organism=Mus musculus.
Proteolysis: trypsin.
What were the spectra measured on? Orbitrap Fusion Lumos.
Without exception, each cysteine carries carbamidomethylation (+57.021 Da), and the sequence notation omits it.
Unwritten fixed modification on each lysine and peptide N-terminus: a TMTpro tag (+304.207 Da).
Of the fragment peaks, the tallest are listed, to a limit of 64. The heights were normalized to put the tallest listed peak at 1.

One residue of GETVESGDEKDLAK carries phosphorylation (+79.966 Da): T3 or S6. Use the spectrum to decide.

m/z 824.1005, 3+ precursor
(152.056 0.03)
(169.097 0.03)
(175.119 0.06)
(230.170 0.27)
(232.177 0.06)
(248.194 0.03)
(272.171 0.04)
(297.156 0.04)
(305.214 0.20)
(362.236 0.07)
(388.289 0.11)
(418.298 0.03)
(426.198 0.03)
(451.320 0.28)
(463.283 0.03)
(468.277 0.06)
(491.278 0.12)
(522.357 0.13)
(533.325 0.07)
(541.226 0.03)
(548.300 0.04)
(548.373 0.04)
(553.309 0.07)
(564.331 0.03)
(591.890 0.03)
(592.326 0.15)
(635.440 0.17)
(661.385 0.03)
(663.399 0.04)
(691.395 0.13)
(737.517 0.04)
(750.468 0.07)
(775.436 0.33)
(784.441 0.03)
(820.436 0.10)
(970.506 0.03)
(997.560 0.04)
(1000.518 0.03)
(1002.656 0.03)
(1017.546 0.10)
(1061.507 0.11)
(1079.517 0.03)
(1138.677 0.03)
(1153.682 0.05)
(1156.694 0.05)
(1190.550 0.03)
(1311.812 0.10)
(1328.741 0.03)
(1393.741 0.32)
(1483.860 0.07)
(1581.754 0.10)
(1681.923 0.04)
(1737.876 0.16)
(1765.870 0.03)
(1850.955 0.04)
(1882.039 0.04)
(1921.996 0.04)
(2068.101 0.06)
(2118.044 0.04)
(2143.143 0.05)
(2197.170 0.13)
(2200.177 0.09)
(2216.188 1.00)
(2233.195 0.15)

S6 bears the modification, and the peptide is GETVES[Phospho]GDEKDLAK. The observation of b3 at 592.326, b4 at 691.395 and b5 at 820.436 is consistent with S6 and inconsistent with T3.

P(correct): 0.99
Interpreted peaks:
- 451.320: y1
- 305.214: tag ion
- 635.440: y3
- 1737.876: b11-H3PO4
- 592.326: b3
- 691.395: b4
- 522.357: y2
- 491.278: b2
- 1061.507: b8-H3PO4
- 820.436: b5
- 1311.812: y6
- 1483.860: y8
- 750.468: y4
- 362.236: b1
- 1921.996: b13-H3PO4
- 663.399: a4
- 1850.955: b12-H3PO4
- 1882.039: y12-H3PO4
- 1681.923: y10-H3PO4
- 1190.550: b9-H3PO4
- 564.331: a3
- 463.283: a2
- 591.890: y5++